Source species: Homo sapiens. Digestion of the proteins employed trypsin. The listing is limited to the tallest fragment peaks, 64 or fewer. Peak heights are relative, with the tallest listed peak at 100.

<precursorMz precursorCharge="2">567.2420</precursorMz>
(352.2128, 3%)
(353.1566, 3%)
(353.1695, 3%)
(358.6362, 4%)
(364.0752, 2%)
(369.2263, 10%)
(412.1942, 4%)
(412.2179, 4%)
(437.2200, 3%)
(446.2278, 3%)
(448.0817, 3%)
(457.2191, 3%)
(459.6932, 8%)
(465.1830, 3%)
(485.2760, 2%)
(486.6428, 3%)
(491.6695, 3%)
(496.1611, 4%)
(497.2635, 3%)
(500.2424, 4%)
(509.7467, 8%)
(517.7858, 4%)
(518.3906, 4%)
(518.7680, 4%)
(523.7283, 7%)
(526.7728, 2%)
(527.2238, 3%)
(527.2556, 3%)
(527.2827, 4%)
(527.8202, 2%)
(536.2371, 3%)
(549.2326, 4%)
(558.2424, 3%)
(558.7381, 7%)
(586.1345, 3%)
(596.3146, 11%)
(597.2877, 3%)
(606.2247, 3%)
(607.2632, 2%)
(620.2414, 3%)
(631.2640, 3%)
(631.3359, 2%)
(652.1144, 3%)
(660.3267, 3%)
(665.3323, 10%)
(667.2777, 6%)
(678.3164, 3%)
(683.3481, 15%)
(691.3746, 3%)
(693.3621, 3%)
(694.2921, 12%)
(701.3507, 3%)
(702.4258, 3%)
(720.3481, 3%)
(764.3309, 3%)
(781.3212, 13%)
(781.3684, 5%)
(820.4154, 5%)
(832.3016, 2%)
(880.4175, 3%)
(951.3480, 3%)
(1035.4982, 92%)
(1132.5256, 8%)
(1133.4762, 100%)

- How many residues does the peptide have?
  It contains 11 residues.

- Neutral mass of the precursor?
  1132.469 Da, i.e. (m/z − 1.00728) × 2.

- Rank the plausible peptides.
  SGAHSSAS[Phospho]PPR
ID confidence: near certain

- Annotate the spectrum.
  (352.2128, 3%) ?
(353.1566, 3%) b(4)
(353.1695, 3%) ?
(358.6362, 4%) ?
(364.0752, 2%) ?
(369.2263, 10%) y(3)
(412.1942, 4%) ?
(412.2179, 4%) ?
(437.2200, 3%) ?
(446.2278, 3%) y(9)-98^2+
(448.0817, 3%) ?
(457.2191, 3%) ?
(459.6932, 8%) y(8)^2+
(465.1830, 3%) ?
(485.2760, 2%) ?
(486.6428, 3%) ?
(491.6695, 3%) ?
(496.1611, 4%) ?
(497.2635, 3%) ?
(500.2424, 4%) ?
(509.7467, 8%) ?
(517.7858, 4%) ?
(518.3906, 4%) ?
(518.7680, 4%) ?
(523.7283, 7%) y(10)^2+
(526.7728, 2%) ?
(527.2238, 3%) b(6)
(527.2556, 3%) ?
(527.2827, 4%) ?
(527.8202, 2%) ?
(536.2371, 3%) ?
(549.2326, 4%) ?
(558.2424, 3%) p-18^2+
(558.7381, 7%) p-17^2+
(586.1345, 3%) ?
(596.3146, 11%) y(6)-98
(597.2877, 3%) ?
(606.2247, 3%) ?
(607.2632, 2%) y(5)
(620.2414, 3%) ?
(631.2640, 3%) ?
(631.3359, 2%) ?
(652.1144, 3%) ?
(660.3267, 3%) ?
(665.3323, 10%) ?
(667.2777, 6%) b(8)-98
(678.3164, 3%) ?
(683.3481, 15%) y(7)-98
(691.3746, 3%) ?
(693.3621, 3%) ?
(694.2921, 12%) y(6)
(701.3507, 3%) ?
(702.4258, 3%) ?
(720.3481, 3%) ?
(764.3309, 3%) b(9)-98
(781.3212, 13%) y(7)
(781.3684, 5%) ?
(820.4154, 5%) y(8)-98
(832.3016, 2%) ?
(880.4175, 3%) ?
(951.3480, 3%) ?
(1035.4982, 92%) ?
(1132.5256, 8%) ?
(1133.4762, 100%) p